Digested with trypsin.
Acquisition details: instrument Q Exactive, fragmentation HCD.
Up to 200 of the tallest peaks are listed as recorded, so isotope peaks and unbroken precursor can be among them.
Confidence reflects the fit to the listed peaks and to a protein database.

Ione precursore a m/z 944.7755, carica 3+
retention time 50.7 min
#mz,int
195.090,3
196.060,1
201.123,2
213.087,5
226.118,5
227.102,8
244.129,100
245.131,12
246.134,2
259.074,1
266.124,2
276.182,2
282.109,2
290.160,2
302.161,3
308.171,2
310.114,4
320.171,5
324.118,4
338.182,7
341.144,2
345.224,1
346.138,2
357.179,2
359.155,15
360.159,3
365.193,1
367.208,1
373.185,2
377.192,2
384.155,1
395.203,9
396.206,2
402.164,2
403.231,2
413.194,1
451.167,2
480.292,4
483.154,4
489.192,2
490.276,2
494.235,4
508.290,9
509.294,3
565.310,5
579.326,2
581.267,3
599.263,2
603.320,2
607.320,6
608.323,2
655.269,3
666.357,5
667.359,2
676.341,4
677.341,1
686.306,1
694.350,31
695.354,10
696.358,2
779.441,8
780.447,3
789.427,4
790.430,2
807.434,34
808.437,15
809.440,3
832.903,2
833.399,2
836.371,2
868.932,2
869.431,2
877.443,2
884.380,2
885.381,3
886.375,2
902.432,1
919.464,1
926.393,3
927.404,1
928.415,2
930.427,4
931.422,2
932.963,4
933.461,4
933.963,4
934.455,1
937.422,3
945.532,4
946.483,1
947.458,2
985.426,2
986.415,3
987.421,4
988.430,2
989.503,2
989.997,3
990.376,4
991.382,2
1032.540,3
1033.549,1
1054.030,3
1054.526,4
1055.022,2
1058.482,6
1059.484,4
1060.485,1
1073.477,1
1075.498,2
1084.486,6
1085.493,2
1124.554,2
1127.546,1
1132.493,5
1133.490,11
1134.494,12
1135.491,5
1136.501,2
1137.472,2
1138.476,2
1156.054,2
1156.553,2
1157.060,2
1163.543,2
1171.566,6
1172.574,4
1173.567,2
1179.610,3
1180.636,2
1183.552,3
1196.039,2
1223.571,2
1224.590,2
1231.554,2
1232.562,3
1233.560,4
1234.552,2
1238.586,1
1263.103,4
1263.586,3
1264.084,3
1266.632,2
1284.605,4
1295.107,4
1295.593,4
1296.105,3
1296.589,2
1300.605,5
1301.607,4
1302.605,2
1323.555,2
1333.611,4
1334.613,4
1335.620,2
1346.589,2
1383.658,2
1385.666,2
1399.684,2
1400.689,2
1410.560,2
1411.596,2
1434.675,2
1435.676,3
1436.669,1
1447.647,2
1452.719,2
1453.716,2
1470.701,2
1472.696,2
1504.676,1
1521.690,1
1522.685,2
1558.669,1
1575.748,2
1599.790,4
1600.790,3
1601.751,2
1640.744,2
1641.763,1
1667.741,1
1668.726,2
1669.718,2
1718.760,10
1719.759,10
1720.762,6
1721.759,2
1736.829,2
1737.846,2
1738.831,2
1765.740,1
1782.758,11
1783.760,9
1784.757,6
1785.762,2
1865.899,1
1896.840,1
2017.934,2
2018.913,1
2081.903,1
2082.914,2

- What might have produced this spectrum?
  LSHGLGEIPQFSWFHQIEM[Oxidation]GYDPQ
Assignment confidence: very high

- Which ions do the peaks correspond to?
  201.123 [b2]; 213.087 [internal DP]; 226.118 [y2-H2O]; 227.102 [y2-NH3]; 244.129 [y2]; 245.131 [y2+i]; 246.134 [y2+2i]; 266.124 [internal HQ]; 308.171 [internal HGL]; 320.171 [b3-H2O]; 338.182 [b3]; 341.144 [y3-H2O]; 357.179 [internal GLGE]; 359.155 [y3]; 360.159 [y3+i]; 365.193 [internal HGLG]; 367.208 [a4]; 373.185 [internal PQF]; 377.192 [b4-H2O]; 395.203 [b4]; 396.206 [b4+i]; 413.194 [internal FHQ]; 480.292 [a5]; 483.154 [internal M[Oxidation]GYD]; 490.276 [b5-H2O]; 508.290 [b5]; 509.294 [b5+i]; 565.310 [b6]; 666.357 [a7]; 667.359 [a7+i]; 676.341 [b7-H2O]; 677.341 [b7-H2O+i]; 694.350 [b7]; 695.354 [b7+i]; 696.358 [b7+2i]; 779.441 [a8]; 780.447 [a8+i]; 789.427 [b8-H2O]; 790.430 [b8-H2O+i]; 807.434 [b8]; 808.437 [b8+i]; 809.440 [b8+2i]; 868.932 [b15(2+)]; 869.431 [b15(2+)+i]; 932.963 [b16(2+)]; 933.461 [b16(2+)+i]; 933.963 [b16(2+)+2i]; 989.503 [b17(2+)]; 989.997 [b17(2+)+i]; 1032.540 [b10]; 1033.549 [b10+i]; 1054.030 [b18(2+)]; 1054.526 [b18(2+)+i]; 1055.022 [b18(2+)+2i]; 1127.546 [b19(2+)]; 1134.494 [y18(2+)]; 1156.054 [b20(2+)]; 1156.553 [b20(2+)+i]; 1157.060 [b20(2+)+2i]; 1179.610 [b11]; 1266.632 [b12]; 1295.107 [b22(2+)]; 1334.613 [b23-H2O(2+)]; 1435.676 [b13-NH3]; 1436.669 [b13-NH3+i]; 1452.719 [b13]; 1453.716 [b13+i]; 1599.790 [b14]; 1600.790 [b14+i]; 1736.829 [b15]; 1737.846 [b15+i]; 1782.758 [y14-H2O]; 1783.760 [y14-H2O+i]; 1784.757 [y14-H2O+2i]; 1785.762 [y14-H2O+3i]

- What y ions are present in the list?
  y2, y3 and y18.

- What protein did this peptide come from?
  Larval serum protein 1 alpha chain (Lsp1alpha, P11995), residues 370 to 393.

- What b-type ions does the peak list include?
  b2, b3, b4, b5, b6, b7, b8, b10, b11, b12, b13, b14, b15, b16, b17, b18, b19, b20 and b22.

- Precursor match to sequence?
  The calculated m/z is 944.7744, so the error is +1.2 ppm.